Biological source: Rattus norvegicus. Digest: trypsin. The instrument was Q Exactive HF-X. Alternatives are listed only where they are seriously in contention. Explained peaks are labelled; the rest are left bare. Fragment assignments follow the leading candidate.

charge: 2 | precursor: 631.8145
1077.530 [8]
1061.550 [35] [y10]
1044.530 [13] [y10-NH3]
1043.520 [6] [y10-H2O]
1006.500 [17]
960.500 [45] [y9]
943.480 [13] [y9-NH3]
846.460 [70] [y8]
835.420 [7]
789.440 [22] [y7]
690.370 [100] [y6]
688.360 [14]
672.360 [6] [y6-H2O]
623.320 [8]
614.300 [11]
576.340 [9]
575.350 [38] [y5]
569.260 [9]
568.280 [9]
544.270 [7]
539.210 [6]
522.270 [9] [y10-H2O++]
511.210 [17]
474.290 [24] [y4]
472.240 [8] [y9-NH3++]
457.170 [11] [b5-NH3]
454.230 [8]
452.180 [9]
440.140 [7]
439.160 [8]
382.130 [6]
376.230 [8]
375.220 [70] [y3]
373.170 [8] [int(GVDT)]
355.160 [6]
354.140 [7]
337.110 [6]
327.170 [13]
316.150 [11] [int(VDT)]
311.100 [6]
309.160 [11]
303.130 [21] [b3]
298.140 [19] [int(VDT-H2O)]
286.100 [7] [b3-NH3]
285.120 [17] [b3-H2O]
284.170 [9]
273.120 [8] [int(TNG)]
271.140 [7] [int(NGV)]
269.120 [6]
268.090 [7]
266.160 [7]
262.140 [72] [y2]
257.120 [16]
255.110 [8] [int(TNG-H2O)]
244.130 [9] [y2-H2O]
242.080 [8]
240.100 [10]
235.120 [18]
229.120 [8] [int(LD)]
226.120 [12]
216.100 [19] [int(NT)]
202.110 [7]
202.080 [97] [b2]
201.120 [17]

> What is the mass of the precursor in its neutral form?
With 1.00728 as the proton mass, (m/z − 1.00728) × 2 = 1261.614 Da.

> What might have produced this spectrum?
SNTNGVDTVLDK
Reliability: very strong

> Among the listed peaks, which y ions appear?
y2, y3, y4, y5, y6, y7, y8, y9 and y10.

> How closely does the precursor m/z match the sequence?
The theoretical m/z is 631.8148, which gives an error of -0.4 ppm.

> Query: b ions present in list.
b2 and b3.

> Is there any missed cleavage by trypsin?
It has none.